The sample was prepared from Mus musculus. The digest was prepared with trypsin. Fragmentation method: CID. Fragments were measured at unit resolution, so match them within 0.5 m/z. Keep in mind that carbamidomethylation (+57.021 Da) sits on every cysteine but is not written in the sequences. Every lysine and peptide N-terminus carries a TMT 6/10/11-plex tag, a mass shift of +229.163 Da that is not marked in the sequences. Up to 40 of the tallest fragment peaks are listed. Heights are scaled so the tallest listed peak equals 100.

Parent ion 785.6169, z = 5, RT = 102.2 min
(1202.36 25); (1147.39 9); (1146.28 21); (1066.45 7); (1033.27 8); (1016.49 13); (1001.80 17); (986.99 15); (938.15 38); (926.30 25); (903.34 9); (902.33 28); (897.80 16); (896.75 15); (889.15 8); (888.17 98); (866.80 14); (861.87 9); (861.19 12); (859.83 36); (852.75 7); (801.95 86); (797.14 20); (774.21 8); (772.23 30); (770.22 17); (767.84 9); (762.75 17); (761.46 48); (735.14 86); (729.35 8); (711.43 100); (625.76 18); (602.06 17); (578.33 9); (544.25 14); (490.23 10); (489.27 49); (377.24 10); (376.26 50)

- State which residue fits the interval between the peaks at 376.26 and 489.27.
  The difference is 113.01, which corresponds to leucine or isoleucine (L/I), residue mass 113.08.

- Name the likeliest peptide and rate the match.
  #1 EEIKEPESFNAAAQEAEAPYISIACDLIK, 0.99

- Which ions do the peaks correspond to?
  376.26 [y1], 489.27 [y2], 761.46 [y11^2], 797.14 [y12^2], 896.75 [y14^2], 1146.28 [y27^3], 544.25 [b5^2], 774.21 [b9^2], 866.80 [b11^2], 902.33 [b12^2], 938.15 [b13^2], 1001.80 [b14^2], 1066.45 [b15^2], 1202.36 [b18^2], 1016.49 [y16-H2O^2], 377.24 [y1 iso1], 490.23 [y2 iso1]

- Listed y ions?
  y1, y2, y11, y12, y14 and y27.

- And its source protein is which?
  Reticulon-4 (Rtn4, Q99P72), residues 653 to 681.

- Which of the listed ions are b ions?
  b5, b9, b11, b12, b13, b14, b15 and b18.